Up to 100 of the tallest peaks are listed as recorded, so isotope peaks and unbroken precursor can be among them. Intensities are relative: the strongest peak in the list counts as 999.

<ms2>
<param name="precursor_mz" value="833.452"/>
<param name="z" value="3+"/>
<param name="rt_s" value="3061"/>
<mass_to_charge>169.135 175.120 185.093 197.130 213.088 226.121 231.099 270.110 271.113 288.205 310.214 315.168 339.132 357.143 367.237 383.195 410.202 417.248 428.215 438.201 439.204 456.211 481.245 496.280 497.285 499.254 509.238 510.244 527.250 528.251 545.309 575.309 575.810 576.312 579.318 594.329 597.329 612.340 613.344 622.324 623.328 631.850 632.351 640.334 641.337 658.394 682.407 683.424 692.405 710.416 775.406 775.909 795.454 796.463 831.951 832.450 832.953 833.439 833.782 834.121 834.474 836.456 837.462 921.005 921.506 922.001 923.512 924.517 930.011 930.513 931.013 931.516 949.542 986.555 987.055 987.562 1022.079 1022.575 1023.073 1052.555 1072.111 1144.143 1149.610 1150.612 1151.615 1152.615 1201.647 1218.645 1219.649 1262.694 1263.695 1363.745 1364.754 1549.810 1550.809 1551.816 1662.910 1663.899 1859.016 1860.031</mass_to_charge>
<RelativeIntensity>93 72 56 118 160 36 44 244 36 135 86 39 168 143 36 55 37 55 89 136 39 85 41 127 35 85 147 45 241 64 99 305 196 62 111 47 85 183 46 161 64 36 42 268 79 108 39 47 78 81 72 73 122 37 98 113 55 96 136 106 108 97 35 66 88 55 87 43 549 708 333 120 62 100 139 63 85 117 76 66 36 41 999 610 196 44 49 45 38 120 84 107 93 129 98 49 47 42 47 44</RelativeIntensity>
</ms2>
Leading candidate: PDGSVALPVLGETLPEQHLQELR (confidence 0.99)
Elemental formula: C110H180N30O36; Monoisotopic mass: 2497.3177 Da; Intensity explained: 87%; Taxon: Homo sapiens
Identified fragments:
175.12: y1
288.21: y2
417.25: y3
545.31: y4
658.39: y5
795.45: y6
923.51: y7
1052.56: y8
1149.61: y9
575.31: y9 2+
1262.69: y10
631.85: y10 2+
1363.75: y11
1549.81: y13
775.41: y13 2+
1859.02: y16
930.01: y16 2+
986.56: y17 2+
1022.08: y18 2+
213.09: b2
270.11: b3
357.14: b4
456.21: b5
527.25: b6
640.33: b7
836.46: b9
949.54: b10
921.01: y16-H2O 2+
921.51: y16-NH3 2+
339.13: b4-H2O
438.20: b5-H2O
509.24: b6-H2O
622.32: b7-H2O
1218.65: b13-H2O
185.09: a2
428.22: a5
499.25: a6
612.34: a7
169.14: int. PV-CO
197.13: int. PV
231.10: int. ET
310.21: int. LPV
315.17: int. GSVA
367.24: int. PVLG
496.28: int. PVLGE
597.33: int. PVLGET
271.11: b3 isotope
439.20: b5-H2O isotope
497.29: int. PVLGE isotope
510.24: b6-H2O isotope
528.25: b6 isotope
575.81: y9 2+ isotope
576.31: y9 2+ 2nd isotope
613.34: a7 isotope
623.33: b7-H2O isotope
632.35: y10 2+ isotope
641.34: b7 isotope
775.91: y13 2+ isotope
796.46: y6 isotope
837.46: b9 isotope
922.00: y16-NH3 2+ isotope
924.52: y7 isotope
930.51: y16 2+ isotope
931.01: y16 2+ 2nd isotope
931.52: y16 2+ 3rd isotope
987.06: y17 2+ isotope
987.56: y17 2+ 2nd isotope
1022.58: y18 2+ isotope
1023.07: y18 2+ 2nd isotope
1150.61: y9 isotope
1151.62: y9 2nd isotope
1152.62: y9 3rd isotope
1219.65: b13-H2O isotope
1263.70: y10 isotope
1364.75: y11 isotope
1550.81: y13 isotope
1551.82: y13 2nd isotope
1860.03: y16 isotope

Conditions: Derived from Homo sapiens. Which fragmentation method? HCD.